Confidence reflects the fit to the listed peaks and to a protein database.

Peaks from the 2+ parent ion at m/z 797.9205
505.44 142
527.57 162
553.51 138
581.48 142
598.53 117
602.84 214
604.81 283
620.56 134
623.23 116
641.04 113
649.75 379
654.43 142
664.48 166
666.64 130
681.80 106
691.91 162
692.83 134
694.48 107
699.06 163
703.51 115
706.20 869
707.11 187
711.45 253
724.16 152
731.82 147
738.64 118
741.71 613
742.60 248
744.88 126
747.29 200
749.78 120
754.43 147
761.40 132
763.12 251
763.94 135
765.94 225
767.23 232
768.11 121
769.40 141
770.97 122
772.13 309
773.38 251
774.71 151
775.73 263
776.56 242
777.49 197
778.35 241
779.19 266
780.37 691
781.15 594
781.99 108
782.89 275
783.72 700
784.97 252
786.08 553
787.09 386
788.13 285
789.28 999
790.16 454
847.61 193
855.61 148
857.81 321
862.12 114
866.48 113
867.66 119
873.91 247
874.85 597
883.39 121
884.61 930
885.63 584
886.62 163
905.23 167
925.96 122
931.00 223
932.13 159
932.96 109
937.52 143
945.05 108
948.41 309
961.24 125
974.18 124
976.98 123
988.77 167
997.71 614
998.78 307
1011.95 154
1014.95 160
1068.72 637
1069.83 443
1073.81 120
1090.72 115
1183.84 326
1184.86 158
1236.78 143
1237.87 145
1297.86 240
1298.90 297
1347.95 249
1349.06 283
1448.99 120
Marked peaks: 789.28: precursor-H2O++, 884.61: y7, 706.20: y12++, 783.72: y6, 1068.72: y9, 997.71: y8, 741.71: y13++, 885.63: y7 iso1, 1069.83: y9 iso1, 649.75: y11++, 1183.84: y10, 998.78: y8 iso1, 1297.86: y11, 527.57: b5, 1184.86: y10 iso1, 581.48: b6-NH3, 505.44: y4, 620.56: y5, 598.53: b6, 1090.72: b10
Shortlist:
#1 LALNDAITYDKETK [high]
PTMs: none
Elemental formula: C70H115N17O25
Theoretical neutral mass: 1593.8250 Da
Bonds covered: 10 of 13
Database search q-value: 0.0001
Measured neutral mass: 1593.826 Da
Stretches of unproven order: K11-K14

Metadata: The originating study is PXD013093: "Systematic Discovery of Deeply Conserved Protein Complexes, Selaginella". Origin (species): Selaginella moellendorffii. The sample: run type: fraction series; material: green tissue; extract: native protein extract, size exclusion chromatography; fraction: SEC fraction 26. Protein cleavage by trypsin. Acquired on Orbitrap Fusion Lumos. Fragment masses are of low resolution, good to about 0.5 m/z.